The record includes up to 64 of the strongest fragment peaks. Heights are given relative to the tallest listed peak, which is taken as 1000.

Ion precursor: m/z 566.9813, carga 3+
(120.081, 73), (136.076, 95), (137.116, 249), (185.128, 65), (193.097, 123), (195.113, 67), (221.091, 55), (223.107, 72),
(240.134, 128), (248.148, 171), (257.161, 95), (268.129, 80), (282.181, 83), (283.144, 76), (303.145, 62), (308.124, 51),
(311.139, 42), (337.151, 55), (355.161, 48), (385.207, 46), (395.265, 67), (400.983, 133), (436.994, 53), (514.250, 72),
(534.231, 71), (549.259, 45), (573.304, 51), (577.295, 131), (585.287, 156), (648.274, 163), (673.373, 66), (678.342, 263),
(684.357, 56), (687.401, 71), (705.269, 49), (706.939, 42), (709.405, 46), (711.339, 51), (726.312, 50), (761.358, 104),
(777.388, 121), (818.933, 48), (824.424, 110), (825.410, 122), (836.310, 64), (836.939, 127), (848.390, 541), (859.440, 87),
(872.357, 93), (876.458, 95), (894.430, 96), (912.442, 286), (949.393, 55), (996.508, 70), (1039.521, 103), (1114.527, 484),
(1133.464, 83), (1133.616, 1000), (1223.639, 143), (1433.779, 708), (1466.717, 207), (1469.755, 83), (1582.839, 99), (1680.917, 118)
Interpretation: EK[+8.0142]PLALYVFSHNHK[+8.0142] (fair)
Measured neutral mass: 1697.922 Da
Annotation: 1433.78 [y12], 137.12 [y1-H2O], 248.15 [b2-H2O], 1223.64 [y10], 777.39 [y6], 1039.52 [y8], 136.08 [immonium Y], 876.46 [y7], 120.08 [immonium F]

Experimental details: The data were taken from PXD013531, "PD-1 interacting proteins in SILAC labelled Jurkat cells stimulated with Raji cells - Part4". The sample comes from Homo sapiens. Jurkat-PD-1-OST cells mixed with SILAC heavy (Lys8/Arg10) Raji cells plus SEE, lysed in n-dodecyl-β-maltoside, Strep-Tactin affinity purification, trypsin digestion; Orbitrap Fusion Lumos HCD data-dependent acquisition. Sample details: strain: Jurkat T cells with heavy-labelled Raji B cells; material: PD-1-OST affinity-purified complexes from cell lysate; extract: Strep-Tactin affinity purification. Protease used: trypsin. The mass spectrometer used for acquisition was Orbitrap Fusion Lumos. Fragment peaks have been charge-reduced to 1+ wherever their charge could be determined.